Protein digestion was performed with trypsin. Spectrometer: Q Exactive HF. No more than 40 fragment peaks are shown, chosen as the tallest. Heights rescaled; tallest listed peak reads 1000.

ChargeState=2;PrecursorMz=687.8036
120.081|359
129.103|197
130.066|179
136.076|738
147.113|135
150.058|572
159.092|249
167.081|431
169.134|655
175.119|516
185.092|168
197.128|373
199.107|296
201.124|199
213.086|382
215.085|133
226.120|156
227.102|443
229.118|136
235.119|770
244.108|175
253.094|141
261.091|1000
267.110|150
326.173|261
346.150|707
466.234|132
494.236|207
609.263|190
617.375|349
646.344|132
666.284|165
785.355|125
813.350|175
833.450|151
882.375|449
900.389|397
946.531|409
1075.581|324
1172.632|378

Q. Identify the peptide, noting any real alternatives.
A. GAVEHDGFSPVEM (confidence 0.99)

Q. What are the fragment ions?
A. 120.081 [immonium F] | 150.058 [y1] | 261.091 [y2-H2O] | 326.173 [int PVE] | 494.236 [b5] | 609.263 [b6] | 666.284 [b7] | 785.355 [a8] | 813.350 [b8] | 882.375 [b9-H2O] | 900.389 [b9]